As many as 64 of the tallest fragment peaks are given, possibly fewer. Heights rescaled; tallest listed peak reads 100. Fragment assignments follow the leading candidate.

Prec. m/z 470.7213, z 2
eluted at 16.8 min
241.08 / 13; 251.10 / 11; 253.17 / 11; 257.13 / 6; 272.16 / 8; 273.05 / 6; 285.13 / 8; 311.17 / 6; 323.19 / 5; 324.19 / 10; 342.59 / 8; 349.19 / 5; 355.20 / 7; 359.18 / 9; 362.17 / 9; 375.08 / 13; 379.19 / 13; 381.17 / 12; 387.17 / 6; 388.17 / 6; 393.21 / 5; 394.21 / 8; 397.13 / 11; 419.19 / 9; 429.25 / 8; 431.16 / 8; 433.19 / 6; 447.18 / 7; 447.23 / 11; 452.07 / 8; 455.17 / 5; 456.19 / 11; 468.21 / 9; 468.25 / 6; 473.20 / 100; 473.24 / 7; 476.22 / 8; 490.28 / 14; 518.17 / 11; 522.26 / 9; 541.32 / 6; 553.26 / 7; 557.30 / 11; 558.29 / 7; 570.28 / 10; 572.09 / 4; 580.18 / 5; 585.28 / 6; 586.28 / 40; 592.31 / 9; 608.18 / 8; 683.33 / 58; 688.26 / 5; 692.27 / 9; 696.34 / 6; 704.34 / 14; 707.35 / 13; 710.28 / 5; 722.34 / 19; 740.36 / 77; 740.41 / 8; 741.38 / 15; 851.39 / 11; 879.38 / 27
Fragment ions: y2 = 257.13 | b5 = 468.25 | y4 = 473.20 | y5 = 586.28 | y6 = 683.33 | y7-H2O = 722.34 | y7 = 740.36 | y8-H2O = 851.39
Leading candidate: AEGPISETH (confident, 99%)
Formula: C39H61N11O16; Calculated monoisotopic mass: 939.4298 Da; Matched intensity: 39%; Bond coverage: 5 of 8; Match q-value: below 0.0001; Source protein: Organic solvent resistance transport system ATP-binding protein (CCNA_03810, A0A0H3CG33)

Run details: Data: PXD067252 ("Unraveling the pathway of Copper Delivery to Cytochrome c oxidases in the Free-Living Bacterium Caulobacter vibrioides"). Source organism: Caulobacter vibrioides NA1000. Recorded for this sample: strain: NA1000; material: whole cells. The digestion used trypsin. Recorded on timsTOF Pro.